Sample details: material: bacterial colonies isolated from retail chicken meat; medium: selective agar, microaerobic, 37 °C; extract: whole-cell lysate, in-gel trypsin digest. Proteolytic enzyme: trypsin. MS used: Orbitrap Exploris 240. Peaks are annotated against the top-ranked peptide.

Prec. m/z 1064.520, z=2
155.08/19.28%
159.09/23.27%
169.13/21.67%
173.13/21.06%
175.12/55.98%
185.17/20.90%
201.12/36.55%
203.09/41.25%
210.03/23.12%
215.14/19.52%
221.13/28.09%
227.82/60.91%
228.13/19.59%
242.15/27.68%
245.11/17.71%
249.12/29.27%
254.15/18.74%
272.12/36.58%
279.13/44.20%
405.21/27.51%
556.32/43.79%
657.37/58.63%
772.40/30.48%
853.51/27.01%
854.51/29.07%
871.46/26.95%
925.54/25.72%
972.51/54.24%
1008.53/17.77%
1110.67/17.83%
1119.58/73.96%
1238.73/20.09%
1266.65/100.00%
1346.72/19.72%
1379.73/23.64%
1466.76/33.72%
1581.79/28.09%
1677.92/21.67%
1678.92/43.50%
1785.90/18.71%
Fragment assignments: y1 = 175.12, y6 = 556.32, y7 = 657.37, y8 = 772.40, y9 = 871.46, y10 = 972.51, y11 = 1119.58, y12 = 1266.65, y13 = 1379.73, y14 = 1466.76, y15 = 1581.79, b3 = 272.12, int. SL-28 = 173.13, int. SL = 201.12, int. FT-28 = 221.13, int. FT = 249.12, int. PVG = 254.15
Interpretation: AAEAGFDSLFFTVDTPVGGAR - 99%
Modifications: none | Formula: C96H142N24O31 | Monoisotopic mass: 2127.0273 Da | Matched intensity: 54% | Bonds covered: 12 of 20 | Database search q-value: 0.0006 | Observed mass: 2127.025 Da | Order not fixed by the main ion series: A1-E3, A4-F6, P16-A20